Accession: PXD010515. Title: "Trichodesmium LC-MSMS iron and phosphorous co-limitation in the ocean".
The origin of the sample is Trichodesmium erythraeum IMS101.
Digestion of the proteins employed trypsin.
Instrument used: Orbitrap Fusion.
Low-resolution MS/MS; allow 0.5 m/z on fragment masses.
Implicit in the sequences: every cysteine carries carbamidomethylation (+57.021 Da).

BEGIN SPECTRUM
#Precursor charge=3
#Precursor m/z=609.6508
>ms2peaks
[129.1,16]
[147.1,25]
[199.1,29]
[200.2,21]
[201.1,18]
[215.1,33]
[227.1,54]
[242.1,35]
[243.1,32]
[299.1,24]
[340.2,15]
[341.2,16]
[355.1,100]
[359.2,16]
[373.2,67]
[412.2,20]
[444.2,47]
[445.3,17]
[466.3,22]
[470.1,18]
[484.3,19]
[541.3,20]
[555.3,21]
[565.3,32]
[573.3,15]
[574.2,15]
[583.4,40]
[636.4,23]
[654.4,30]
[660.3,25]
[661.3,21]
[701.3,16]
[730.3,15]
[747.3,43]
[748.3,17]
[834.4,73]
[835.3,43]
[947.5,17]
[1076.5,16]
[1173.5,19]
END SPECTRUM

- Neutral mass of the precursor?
  1825.931 Da; that is (m/z − 1.00728) times 3.

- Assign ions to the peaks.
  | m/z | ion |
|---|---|
| 147.1 | y(1) +K |
| 373.2 | y(3) +PE |
| 444.2 | y(4) +A |
| 573.3 | y(5) +E |
| 660.3 | y(6) +S |
| 747.3 | y(7) +S |
| 834.4 | y(8) +S |
| 947.5 | y(9) +I |
| 1076.5 | y(10) +E |
| 1173.5 | y(11) +P |
| 484.3 | b(4) |
| 583.4 | b(5) +V |
| 654.4 | b(6) +A |
| 541.3 | b(10)^2 |
| 129.1 | y(1)-18 |
| 730.3 | y(7)-17 |
| 466.3 | b(4)-18 |
| 565.3 | b(5)-18 |
| 636.4 | b(6)-18 |
| 215.1 | a(2) |
| 555.3 | y(5)-18 or a(5) |
| 445.3 | y(4) iso1 |
| 748.3 | y(7) iso1 |
| 835.3 | y(8) iso1 |

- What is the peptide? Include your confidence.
  EIIQVAPEISSSEAPEK
Certainty: 99%

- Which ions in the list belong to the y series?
  y1, y3, y4, y5, y6, y7, y8, y9, y10 and y11.

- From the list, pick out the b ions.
  b4, b5, b6 and b10.

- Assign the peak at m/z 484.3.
  The peak at m/z 484.3 is assigned to b(4), which represents the first 4 residues (EIIQ), charge 1+.

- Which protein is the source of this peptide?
  Dihydroorotase, multifunctional complex type (Tery_2177, Q113B6), residues 32 to 48.